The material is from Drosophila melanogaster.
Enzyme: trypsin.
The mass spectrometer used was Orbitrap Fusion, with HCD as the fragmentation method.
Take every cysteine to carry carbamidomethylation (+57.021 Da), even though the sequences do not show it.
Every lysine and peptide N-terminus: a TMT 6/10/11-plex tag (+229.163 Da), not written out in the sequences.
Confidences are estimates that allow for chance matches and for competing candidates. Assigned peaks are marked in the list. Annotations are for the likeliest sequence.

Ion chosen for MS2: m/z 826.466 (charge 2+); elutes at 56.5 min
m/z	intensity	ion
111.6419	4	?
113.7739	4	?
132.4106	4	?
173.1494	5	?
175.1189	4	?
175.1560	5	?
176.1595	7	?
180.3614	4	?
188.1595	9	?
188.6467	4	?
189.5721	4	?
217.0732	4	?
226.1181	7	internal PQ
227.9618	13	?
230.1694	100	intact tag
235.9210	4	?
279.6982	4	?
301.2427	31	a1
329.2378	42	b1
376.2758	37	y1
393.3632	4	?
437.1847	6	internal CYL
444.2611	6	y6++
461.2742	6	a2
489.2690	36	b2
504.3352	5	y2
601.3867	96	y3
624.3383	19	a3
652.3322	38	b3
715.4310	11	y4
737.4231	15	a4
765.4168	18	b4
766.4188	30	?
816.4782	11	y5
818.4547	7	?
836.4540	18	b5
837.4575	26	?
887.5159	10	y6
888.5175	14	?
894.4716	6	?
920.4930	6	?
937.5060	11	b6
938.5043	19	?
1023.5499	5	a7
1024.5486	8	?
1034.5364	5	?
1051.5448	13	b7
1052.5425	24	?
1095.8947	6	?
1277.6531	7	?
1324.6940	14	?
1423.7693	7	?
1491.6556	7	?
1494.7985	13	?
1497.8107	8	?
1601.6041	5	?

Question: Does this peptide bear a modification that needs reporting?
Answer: No modifications to list.

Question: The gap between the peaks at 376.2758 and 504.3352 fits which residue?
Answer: A residue mass of 128.0586, that of glutamine (Q), matches the observed gap of 128.0594.

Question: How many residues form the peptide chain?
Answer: Its length is 10 residues.

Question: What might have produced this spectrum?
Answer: VCYLATNPQK, 99%

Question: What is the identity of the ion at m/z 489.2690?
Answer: The identity of the m/z 489.2690 peak is b2: the first 2 residues (VC), charge 1+.

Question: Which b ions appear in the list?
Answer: b1, b2, b3, b4, b5, b6 and b7.

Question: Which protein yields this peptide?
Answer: Actin-related protein 1 (Arp1, P45889), residues 221 to 230.

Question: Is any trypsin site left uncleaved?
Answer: The peptide contains none.